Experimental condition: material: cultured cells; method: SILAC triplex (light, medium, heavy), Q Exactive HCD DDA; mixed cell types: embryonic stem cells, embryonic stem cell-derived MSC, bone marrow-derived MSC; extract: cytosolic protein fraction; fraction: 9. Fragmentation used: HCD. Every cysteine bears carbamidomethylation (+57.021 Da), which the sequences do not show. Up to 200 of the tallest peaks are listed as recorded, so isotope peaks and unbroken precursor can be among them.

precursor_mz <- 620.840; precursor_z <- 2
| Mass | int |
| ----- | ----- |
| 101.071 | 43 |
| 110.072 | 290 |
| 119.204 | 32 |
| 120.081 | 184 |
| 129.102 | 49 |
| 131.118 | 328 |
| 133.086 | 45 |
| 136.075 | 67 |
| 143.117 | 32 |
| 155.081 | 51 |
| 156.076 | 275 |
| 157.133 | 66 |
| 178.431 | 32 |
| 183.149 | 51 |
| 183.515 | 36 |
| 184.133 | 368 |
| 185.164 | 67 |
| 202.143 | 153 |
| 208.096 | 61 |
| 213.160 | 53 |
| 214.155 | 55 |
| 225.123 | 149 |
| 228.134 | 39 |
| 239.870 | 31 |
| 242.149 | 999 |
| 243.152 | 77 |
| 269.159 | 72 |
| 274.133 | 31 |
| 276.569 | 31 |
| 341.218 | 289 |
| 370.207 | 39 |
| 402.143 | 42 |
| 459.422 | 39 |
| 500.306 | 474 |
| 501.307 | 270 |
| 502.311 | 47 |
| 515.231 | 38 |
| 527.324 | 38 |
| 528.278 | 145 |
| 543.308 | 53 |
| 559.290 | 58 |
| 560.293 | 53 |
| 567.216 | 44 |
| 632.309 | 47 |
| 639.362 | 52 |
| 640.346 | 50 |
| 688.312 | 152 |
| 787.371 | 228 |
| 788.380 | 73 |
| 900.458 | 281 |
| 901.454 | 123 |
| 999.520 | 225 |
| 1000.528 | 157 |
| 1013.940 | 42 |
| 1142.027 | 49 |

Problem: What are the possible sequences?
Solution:
  LQVIVCSATLH	99%

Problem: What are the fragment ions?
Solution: 101.071 [imm. Q], 110.072 [imm. H], 156.076 [y1], 185.164 [internal VI-CO], 213.160 [internal VI], 214.155 [a2], 225.123 [b2-NH3], 228.134 [internal QV], 242.149 [b2], 243.152 [b2 iso1], 269.159 [y2], 341.218 [b3], 370.207 [y3], 528.278 [y5], 688.312 [y6], 787.371 [y7], 788.380 [y7 iso1], 900.458 [y8], 901.454 [y8 iso1], 999.520 [y9], 1000.528 [y9 iso1]

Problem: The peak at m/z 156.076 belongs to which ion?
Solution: For m/z 156.076, the assignment is y1: the last residue (H), charge 1+.

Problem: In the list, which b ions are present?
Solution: b2 and b3.

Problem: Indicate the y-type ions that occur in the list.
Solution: y1, y2, y3, y5, y6, y7, y8 and y9.

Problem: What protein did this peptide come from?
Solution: ATP-dependent RNA helicase DDX1 (DDX1, Q92499), residues 401 to 411.